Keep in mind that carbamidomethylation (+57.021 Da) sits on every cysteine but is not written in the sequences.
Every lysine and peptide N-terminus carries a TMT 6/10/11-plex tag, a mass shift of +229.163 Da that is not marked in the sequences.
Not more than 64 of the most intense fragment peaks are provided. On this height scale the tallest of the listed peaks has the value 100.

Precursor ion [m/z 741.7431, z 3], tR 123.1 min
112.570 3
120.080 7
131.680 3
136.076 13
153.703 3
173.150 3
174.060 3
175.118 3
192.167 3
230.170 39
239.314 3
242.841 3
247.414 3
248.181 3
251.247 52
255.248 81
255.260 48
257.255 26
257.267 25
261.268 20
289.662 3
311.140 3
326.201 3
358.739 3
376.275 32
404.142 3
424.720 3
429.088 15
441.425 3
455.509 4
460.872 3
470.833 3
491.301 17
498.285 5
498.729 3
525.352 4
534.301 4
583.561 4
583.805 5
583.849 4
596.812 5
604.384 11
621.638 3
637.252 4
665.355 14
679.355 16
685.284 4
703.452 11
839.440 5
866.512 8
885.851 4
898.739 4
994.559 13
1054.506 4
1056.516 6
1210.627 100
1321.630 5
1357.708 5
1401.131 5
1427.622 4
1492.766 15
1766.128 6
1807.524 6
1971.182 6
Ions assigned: 376.275: y(1), 491.301: y(2), 604.384: y(3), 703.452: y(4), 866.512: y(5), 358.739: b(2)^2, 994.559: b(4), 1210.627: b(6), 1357.708: b(7), 679.355: b(7)^2, 498.285: y(6)-H2O^2, 596.812: b(6)-H2O^2, 120.080: imm F, 136.076: imm Y, 230.170: cleaved tag
Top hit: EKYDTDFYVLDK 99%
Mods: only the fixed ones | Calculated monoisotopic mass: 2222.2079 Da | Backbone bonds with an ion: 8 of 11 | Protein: Aspartate--tRNA ligase, cytoplasmic (A0A3Q2CH56) | Protein positions: 412-423 | Taxon: Cyprinodon variegatus | Neutral mass: 2222.207 Da | Residues whose order the peaks leave open: E1-K2, Y3-D4, T5-D6

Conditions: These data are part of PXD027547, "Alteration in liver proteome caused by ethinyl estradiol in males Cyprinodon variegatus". Material from Cyprinodon variegatus was analysed. The sample: run type: fraction series; material: liver; sex: male; TMT mix: 5 ethinyl estradiol 100 ng/L pools and 5 solvent control (DMSO) pools; time: 7 days exposure. The protease here was trypsin. MS used: LTQ Orbitrap Elite.